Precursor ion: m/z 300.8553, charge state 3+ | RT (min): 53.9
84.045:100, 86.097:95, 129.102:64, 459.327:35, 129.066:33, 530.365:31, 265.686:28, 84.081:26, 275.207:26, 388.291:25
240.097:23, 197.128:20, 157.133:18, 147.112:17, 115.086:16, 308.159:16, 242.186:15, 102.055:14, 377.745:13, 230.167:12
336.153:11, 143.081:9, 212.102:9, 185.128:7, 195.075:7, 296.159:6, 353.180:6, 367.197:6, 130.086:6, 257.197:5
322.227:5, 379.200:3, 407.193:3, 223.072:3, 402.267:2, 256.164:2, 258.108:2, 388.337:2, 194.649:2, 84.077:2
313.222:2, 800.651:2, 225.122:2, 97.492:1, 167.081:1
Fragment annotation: y1 +K at 147.112, y2 +K at 275.207, y3 +L at 388.291, y3++ at 194.649, y4 +A at 459.327, y4++ at 230.167, y5 +A at 530.365, y5++ at 265.686, y6++ +L at 322.227, b2 +EQ at 258.108, y1-H2O at 129.102, y1-NH3 at 130.086, y2-H2O at 257.197, y7-NH3++ at 377.745, b2-H2O at 240.097, b3-H2O at 353.180, a1 at 102.055, int AA-CO at 115.086, int AA at 143.081, int LA-CO at 157.133, int LA at 185.128, int LK at 242.186, int LAA at 256.164, int ALK at 313.222, immonium E-H2O at 84.045, immonium K-NH3 at 84.081, immonium L/I at 86.097
Ranking:
* EQLAALKK (99%)
Cleavages seen: 6 of 7; Neutral mass: 899.544 Da; Order not fixed by the main ion series: E1-Q2

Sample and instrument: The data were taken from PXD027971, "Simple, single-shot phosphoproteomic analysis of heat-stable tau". Species in the dataset: Macaca mulatta and Rattus norvegicus. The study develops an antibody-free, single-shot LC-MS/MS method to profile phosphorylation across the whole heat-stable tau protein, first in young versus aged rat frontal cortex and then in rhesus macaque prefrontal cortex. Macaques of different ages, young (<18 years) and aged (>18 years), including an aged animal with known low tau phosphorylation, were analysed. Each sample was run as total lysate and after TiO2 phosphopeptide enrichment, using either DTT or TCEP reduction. Experimental condition: material: dorsolateral prefrontal cortex; time: 7 years of age; age group: young; extract: heat-stable fraction, total lysate (unenriched). The digesting enzyme was trypsin. Spectra were acquired on Q Exactive.